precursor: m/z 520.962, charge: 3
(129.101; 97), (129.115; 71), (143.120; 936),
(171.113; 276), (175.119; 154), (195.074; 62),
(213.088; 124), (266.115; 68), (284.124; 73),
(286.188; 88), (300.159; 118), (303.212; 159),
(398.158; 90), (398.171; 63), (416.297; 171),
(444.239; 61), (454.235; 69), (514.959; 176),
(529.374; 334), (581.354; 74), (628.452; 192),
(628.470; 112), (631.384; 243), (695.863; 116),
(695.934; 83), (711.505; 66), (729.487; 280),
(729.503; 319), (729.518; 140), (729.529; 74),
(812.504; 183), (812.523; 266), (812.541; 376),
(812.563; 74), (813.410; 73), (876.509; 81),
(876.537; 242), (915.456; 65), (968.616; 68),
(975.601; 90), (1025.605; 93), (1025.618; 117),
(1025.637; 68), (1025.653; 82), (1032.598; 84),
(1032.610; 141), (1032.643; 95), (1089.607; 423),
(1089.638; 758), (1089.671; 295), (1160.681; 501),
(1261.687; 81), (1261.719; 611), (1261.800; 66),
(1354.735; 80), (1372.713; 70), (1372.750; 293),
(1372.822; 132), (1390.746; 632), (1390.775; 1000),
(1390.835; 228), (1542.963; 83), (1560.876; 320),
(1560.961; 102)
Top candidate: GIETAGGVM(+15.99)TVLIKR
Confidence in the match: secure
Elemental formula: C67H121N19O21S
Theoretical neutral mass: 1559.8705 Da
Matched intensity: 55%
Bonds covered: 13 of 14
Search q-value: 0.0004
Observed mass: 1559.864 Da
Residues the ladder does not order: G1-I2
Peak annotations:
(129.101; 97) "none", (129.115; 71) "immonium R", (143.120; 936) "a2+",
(171.113; 276) "b2+", (175.119; 154) "y1+", (195.074; 62) "none",
(213.088; 124) "none", (266.115; 68) "none", (284.124; 73) "none",
(286.188; 88) "y2-NH3+", (300.159; 118) "b3+", (303.212; 159) "y2+",
(398.158; 90) "none", (398.171; 63) "none", (416.297; 171) "y3+",
(444.239; 61) "none", (454.235; 69) "b5-H2O+", (514.959; 176) "precursor-H2O+++",
(529.374; 334) "y4+", (581.354; 74) "none", (628.452; 192) "y5+",
(628.470; 112) "none", (631.384; 243) "none", (695.863; 116) "none",
(695.934; 83) "none", (711.505; 66) "none", (729.487; 280) "none",
(729.503; 319) "y6+", (729.518; 140) "none", (729.529; 74) "none",
(812.504; 183) "none", (812.523; 266) "none", (812.541; 376) "none",
(812.563; 74) "none", (813.410; 73) "none", (876.509; 81) "none",
(876.537; 242) "y7+", (915.456; 65) "none", (968.616; 68) "none",
(975.601; 90) "y8+", (1025.605; 93) "none", (1025.618; 117) "none",
(1025.637; 68) "none", (1025.653; 82) "none", (1032.598; 84) "none",
(1032.610; 141) "y9+", (1032.643; 95) "none", (1089.607; 423) "none",
(1089.638; 758) "y10+", (1089.671; 295) "none", (1160.681; 501) "y11+",
(1261.687; 81) "none", (1261.719; 611) "y12+", (1261.800; 66) "none",
(1354.735; 80) "none", (1372.713; 70) "none", (1372.750; 293) "y13-H2O+",
(1372.822; 132) "none", (1390.746; 632) "none", (1390.775; 1000) "y13+",
(1390.835; 228) "none", (1542.963; 83) "none", (1560.876; 320) "precursor+",
(1560.961; 102) "none"

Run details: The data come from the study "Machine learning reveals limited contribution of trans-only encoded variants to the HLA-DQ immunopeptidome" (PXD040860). The specimen is from Homo sapiens. The sample: run type: fraction series; strain: IHW09090; material: HLA-homozygous B lymphoblastoid cells; medium: RPMI with 15% fetal bovine serum and sodium pyruvate; extract: HLA-DQ-bound peptides (SPVL3 antibody affinity eluate); fraction: RP-HPLC fraction 23. Note that the peptides were measured with no protease digestion. Spectra from TripleTOF 5600.